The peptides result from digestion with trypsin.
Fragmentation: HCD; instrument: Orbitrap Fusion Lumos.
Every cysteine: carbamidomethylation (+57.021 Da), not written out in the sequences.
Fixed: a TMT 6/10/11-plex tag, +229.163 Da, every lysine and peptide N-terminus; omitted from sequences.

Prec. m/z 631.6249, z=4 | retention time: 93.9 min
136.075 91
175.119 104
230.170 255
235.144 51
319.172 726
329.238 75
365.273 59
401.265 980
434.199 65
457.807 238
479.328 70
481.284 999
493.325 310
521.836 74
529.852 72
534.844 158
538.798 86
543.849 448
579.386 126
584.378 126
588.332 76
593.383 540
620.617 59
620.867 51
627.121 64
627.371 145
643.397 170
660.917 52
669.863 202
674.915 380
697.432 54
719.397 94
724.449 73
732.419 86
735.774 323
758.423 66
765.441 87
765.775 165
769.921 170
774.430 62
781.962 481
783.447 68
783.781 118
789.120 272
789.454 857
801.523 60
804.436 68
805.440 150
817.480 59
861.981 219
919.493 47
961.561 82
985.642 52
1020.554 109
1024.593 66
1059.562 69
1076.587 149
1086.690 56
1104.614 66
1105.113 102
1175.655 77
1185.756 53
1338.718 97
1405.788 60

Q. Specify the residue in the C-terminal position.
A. Arginine [R].

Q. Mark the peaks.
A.
175.119 → y1
319.172 → y3
434.199 → y4
961.561 → y7
481.284 → y7²⁺
1076.587 → y8
538.798 → y8²⁺
1175.655 → y9
588.332 → y9²⁺
1338.718 → y10
669.863 → y10²⁺
719.397 → y11²⁺
769.921 → y12²⁺
805.440 → y13²⁺
861.981 → y14²⁺
919.493 → y15²⁺
732.419 → y16³⁺
329.238 → b1
801.523 → b3
401.265 → b3²⁺
457.807 → b4²⁺
985.642 → b5
493.325 → b5²⁺
1086.690 → b6
543.849 → b6²⁺
1185.756 → b7
593.383 → b7²⁺
674.915 → b8²⁺
724.449 → b9²⁺
781.962 → b10²⁺
817.480 → b11²⁺
697.432 → b13³⁺
735.774 → b14³⁺
774.430 → y5-NH3
1059.562 → y8-NH3
534.844 → b6-H2O²⁺
584.378 → b7-H2O²⁺
627.121 → parent-H2O⁴⁺
627.371 → parent-NH3⁴⁺
643.397 → internal DAVK
136.075 → immonium Y
230.170 → tag ion

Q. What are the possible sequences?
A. VKDLATVYVDAVKDSGR - high, 99%